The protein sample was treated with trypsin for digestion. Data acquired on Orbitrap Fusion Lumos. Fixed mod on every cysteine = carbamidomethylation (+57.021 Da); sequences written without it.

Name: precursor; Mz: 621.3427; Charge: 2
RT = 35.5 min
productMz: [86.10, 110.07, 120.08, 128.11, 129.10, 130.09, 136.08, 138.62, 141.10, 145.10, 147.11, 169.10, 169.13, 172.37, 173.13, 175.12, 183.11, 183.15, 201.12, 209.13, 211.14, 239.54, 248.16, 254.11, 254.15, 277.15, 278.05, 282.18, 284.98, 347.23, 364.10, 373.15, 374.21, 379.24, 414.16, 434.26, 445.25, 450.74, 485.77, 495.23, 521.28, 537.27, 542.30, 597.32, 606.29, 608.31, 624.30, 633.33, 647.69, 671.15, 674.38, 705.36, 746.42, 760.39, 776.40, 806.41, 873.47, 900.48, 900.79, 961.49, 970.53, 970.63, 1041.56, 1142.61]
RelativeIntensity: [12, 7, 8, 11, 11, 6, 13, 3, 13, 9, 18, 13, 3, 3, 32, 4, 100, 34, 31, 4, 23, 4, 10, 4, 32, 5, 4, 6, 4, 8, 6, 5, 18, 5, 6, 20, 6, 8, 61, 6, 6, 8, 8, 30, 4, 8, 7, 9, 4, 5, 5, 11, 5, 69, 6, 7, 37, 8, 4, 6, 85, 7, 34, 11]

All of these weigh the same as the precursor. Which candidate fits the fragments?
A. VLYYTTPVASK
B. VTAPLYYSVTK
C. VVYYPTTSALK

Option B. Matched ions (b and y): 2 for A, 13 for B and 2 for C.

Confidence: 99%
Peaks accounted for: imm. L/I = 86.10, y1-H2O = 129.10, y1-NH3 = 130.09, imm. Y = 136.08, internal AP-CO = 141.10, y1 = 147.11, internal AP = 169.10, a2 = 173.13, b2-H2O = 183.11, internal PL-CO = 183.15, b2 = 201.12, internal PL = 211.14, y2 = 248.16, b3-H2O = 254.15, internal LY = 277.15, internal APL = 282.18, y3 = 347.23, internal PLY = 374.21, internal YYS = 414.16, y4 = 434.26, internal APLY = 445.25, y8++ = 485.77, y9++ = 521.28, internal PLYY = 537.27, y5 = 597.32, internal PLYYS = 624.30, y6 = 760.39, y7 = 873.47, y8 = 970.53, y9 = 1041.56, y10 = 1142.61